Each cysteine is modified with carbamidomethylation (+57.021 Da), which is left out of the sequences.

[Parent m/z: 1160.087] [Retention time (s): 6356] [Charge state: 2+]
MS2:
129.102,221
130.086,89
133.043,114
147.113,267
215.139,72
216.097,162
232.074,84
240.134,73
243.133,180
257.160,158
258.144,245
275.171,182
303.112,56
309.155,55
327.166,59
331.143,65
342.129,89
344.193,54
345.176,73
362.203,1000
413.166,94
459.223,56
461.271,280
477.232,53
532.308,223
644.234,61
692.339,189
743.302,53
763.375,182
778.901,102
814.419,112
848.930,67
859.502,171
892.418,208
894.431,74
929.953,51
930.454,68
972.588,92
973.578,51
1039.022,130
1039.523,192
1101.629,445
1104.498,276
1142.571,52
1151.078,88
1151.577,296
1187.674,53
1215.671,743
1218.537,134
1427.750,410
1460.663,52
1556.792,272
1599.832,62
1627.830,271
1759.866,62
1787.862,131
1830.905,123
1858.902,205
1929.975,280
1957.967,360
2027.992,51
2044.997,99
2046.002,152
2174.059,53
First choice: IEFSLLRLENPDEACAVSQK
Match probability: 99%
PTMs: only the fixed ones
Chemical formula: C100H163N27O34S
Monoisotopic mass: 2318.1576 Da
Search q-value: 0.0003
Observed mass: 2318.159 Da
Termini: one end was not made by the enzyme
Residues whose order the peaks leave open: I1-E2, L5-R7, P11-D12
Peak labels: y3 at 362.203; b10 at 1215.671; b9 at 1101.629; b12 at 1427.750; b17 at 1957.967; prec-NH3(2+) at 1151.577; y4 at 461.271; y17 at 1929.975; y10 at 1104.498; b13 at 1556.792; b14 at 1627.830; y1 at 147.113; y2-NH3 at 258.144; y5 at 532.308; y1-H2O at 129.102; y8 at 892.418; b16 at 1858.902; y18(2+) 13C at 1039.523; y6 at 692.339; y7 at 763.375; y2 at 275.171; b2 at 243.133; b7 at 859.502; int SQ at 216.097; y2-H2O at 257.160; b18 13C at 2046.002; y11 at 1218.537; b15 at 1787.862; y18(2+) at 1039.022; a16 at 1830.905; imm. C(cam) at 133.043; b14(2+) at 814.419; b13(2+) at 778.901; b18 at 2044.997; int PDEA at 413.166; b8 at 972.588; int PDE at 342.129; y1-NH3 at 130.086; prec-H2O(2+) at 1151.078; int AC at 232.074; b15(2+) at 894.431; y3-NH3 at 345.176; a2 at 215.139; b16(2+) 13C at 930.454; int CAV at 331.143; a15 at 1759.866; a14 at 1599.832; int PDEACA at 644.234; int ACA at 303.112; b4-H2O at 459.223; y3-H2O at 344.193; b4 at 477.232; a10 at 1187.674; y13 at 1460.663; b16(2+) at 929.953

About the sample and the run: Enzymatic digestion was performed using trypsin. Recorded with HCD fragmentation (instrument: Orbitrap Exploris 480).